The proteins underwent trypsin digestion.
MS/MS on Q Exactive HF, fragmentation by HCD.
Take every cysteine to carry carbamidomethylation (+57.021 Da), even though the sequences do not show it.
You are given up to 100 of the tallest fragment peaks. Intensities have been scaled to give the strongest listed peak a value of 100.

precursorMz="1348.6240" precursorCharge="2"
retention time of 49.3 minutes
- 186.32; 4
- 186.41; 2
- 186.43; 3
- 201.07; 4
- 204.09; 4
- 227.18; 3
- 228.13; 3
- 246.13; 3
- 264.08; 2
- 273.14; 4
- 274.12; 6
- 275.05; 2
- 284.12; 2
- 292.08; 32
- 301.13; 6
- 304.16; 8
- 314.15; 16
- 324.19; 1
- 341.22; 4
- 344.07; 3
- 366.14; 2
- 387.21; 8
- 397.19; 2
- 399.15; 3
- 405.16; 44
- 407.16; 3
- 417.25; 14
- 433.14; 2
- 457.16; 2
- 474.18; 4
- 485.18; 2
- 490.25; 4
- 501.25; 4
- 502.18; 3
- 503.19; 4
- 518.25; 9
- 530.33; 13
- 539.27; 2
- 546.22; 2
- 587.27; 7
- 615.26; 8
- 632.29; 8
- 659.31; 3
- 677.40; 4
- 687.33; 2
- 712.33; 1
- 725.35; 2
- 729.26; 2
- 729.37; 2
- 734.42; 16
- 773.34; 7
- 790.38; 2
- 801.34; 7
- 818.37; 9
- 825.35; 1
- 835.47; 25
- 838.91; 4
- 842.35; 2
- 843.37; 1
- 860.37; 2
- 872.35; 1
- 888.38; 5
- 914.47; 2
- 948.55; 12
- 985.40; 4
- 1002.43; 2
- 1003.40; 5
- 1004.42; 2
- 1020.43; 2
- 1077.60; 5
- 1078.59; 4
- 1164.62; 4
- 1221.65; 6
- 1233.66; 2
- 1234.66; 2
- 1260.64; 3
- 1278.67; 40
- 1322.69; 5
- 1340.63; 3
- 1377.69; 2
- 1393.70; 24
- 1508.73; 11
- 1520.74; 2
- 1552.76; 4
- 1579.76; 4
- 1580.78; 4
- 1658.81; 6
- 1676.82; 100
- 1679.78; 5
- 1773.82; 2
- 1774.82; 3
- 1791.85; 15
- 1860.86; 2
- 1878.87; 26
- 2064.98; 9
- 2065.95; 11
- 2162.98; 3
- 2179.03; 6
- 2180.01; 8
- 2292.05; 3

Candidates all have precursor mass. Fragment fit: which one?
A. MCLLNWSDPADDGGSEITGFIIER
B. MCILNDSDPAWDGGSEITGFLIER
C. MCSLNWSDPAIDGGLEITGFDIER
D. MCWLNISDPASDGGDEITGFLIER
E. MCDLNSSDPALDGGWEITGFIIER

A (MCLLNWSDPADDGGSEITGFIIER). Compare the matched b and y ions: 25 for A, 21 for B, 3 for C, 18 for D and 10 for E.

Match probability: 99%
Matched peaks: 227.18 LL internal, 228.13 LN internal, 246.13 CL-CO internal, 264.08 a2, 273.14 NW-CO internal, 274.12 CL internal, 284.12 DPA internal, 292.08 b2, 301.13 NW internal, 304.16 y2, 341.22 LLN internal, 387.21 CLL internal, 399.15 DPAD internal, 405.16 b3, 417.25 y3, 490.25 a4, 501.25 CLLN internal, 503.19 NWSD internal, 518.25 b4, 530.33 y4, 615.26 b5-NH3, 632.29 b5, 677.40 y5, 734.42 y6, 790.38 y15²⁺, 801.34 b6-NH3, 818.37 b6, 835.47 y7, 838.91 y16²⁺, 888.38 b7-NH3, 948.55 y8, 1002.43 b8-H2O, 1003.40 b8-NH3, 1020.43 b8, 1077.60 y9, 1164.62 y10, 1221.65 y11, 1278.67 y12, 1393.70 y13, 1508.73 y14, 1579.76 y15, 1580.78 y15 isotope, 1658.81 y16-H2O, 1676.82 y16, 1773.82 y17-H2O, 1774.82 y17-NH3, 1791.85 y17, 1860.86 y18-H2O, 1878.87 y18